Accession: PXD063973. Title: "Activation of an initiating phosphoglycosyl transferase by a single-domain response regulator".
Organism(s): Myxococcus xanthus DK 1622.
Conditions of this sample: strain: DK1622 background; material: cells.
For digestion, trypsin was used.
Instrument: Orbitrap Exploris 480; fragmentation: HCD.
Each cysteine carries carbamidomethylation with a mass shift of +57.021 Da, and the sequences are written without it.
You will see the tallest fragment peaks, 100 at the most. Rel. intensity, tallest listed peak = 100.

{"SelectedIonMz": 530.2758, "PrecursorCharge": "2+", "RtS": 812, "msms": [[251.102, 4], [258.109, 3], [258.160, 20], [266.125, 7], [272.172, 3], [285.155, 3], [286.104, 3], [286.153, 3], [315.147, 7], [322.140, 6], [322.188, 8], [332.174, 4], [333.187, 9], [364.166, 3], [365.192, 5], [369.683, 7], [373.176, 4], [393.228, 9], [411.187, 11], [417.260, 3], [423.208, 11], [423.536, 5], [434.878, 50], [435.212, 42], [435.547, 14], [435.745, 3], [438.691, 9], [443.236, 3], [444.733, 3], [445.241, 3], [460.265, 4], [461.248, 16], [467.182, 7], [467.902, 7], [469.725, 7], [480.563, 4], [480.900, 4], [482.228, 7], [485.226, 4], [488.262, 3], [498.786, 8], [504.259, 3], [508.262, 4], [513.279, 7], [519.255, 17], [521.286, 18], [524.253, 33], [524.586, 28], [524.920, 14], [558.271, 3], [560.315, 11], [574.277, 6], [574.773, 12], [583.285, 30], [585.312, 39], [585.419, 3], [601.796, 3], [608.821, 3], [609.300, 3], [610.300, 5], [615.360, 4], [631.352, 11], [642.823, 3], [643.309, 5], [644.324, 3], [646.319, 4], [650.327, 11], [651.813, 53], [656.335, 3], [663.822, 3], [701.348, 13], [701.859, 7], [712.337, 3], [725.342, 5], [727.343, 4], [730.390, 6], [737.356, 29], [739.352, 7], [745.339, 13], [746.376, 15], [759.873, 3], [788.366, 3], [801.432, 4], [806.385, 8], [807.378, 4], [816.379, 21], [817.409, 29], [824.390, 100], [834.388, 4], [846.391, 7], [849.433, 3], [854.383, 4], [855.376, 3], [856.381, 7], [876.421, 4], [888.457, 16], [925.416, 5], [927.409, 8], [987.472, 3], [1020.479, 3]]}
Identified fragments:
y2-H2O	258.16
y3	333.19
b4-H2O	411.19
y4-H2O	443.24
y4	461.25
b5-H2O	482.23
y5	560.32
y6	631.35
y7	746.38
y8	817.41
Putative peptide: ELADAVQGTR
Match confidence: fairly confident
Chemical formula: C43H74N14O17 | Precursor error: +1.3 ppm | Bond coverage: 6 of 9 | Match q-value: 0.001 | Protein's organism: Myxococcus xanthus | Neutral mass: 1058.537 Da | Order not fixed by the main ion series: E1-L2, G8-R10